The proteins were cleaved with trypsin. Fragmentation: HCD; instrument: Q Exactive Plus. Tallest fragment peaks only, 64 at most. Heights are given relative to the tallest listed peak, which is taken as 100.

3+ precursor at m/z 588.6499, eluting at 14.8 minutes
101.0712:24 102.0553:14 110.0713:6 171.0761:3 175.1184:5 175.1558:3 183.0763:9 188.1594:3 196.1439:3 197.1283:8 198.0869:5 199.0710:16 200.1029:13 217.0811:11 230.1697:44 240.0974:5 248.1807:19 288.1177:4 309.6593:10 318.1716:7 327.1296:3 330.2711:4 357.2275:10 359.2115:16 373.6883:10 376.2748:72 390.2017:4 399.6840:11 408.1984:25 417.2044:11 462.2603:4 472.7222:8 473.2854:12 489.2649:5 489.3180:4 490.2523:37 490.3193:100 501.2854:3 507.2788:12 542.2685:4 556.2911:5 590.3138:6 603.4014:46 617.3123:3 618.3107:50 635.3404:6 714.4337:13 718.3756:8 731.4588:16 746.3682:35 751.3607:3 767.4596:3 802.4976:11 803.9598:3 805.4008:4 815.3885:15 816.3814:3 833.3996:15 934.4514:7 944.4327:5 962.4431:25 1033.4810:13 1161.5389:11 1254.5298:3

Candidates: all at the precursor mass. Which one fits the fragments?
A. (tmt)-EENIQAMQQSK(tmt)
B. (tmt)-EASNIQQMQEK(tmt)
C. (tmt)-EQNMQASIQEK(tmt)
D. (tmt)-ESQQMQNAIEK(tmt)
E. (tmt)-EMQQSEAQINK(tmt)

(tmt)-EMQQSEAQINK(tmt), option E. Ion matches (b and y): 2 for A, 2 for B, 2 for C, 3 for D and 13 for E.

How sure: firm
Annotated peaks: 101.07 immonium Q | 102.06 immonium E | 199.07 internal SE-H2O | 200.10 internal AQ | 217.08 internal SE | 230.17 tag ion | 288.12 internal SEA | 359.21 b1 | 376.27 y1 | 462.26 a2 | 490.25 b2 | 490.32 y2 | 590.31 a3 | 603.40 y3 | 618.31 b3 | 714.43 y4-NH3 | 718.38 a4 | 731.46 y4 | 746.37 b4 | 802.50 y5 | 805.40 a5 | 815.39 b5-H2O | 816.38 b5-NH3 | 833.40 b5 | 934.45 a6 | 944.43 b6-H2O | 962.44 b6 | 1033.48 b7 | 1161.54 b8